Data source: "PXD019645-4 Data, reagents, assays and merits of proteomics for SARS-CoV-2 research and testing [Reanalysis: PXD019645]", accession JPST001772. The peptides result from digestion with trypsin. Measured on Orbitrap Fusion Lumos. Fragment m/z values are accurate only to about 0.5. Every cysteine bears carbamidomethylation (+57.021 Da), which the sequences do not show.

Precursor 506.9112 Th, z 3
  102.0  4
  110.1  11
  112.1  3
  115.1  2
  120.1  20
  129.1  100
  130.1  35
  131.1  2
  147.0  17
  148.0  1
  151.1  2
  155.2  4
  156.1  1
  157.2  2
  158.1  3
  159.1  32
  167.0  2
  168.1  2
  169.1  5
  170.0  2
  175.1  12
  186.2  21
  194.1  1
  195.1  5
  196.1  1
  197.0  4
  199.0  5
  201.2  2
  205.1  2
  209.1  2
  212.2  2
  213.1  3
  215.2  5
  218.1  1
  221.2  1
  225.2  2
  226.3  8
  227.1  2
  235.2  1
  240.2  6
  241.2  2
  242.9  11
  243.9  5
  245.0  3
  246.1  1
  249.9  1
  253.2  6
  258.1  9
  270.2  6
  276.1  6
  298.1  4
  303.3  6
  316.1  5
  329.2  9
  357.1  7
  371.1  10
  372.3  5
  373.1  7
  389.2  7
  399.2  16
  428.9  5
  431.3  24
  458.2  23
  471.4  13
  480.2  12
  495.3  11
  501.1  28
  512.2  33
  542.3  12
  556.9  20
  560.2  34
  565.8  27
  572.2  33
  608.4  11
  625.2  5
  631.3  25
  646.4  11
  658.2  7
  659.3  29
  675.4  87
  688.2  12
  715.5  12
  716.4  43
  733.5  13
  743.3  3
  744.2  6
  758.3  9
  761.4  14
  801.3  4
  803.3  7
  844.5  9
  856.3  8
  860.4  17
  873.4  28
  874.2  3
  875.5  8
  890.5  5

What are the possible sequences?
  QELLEQM(+15.99)AEQQR (99%)

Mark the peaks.
560.2 = y4; 501.1 = precursor-H2O 3+; 565.8 = y9-H2O 2+; 631.3 = y5 or y10 2+; 431.3 = y3; 761.4 = y6-NH3; 471.4 = b8-H2O 2+; 175.1 = y1; 542.3 = y4-H2O; 480.2 = b8 2+; 371.1 = b3 or b6 2+; 258.1 = b2; 240.2 = b2-H2O; 303.3 = y2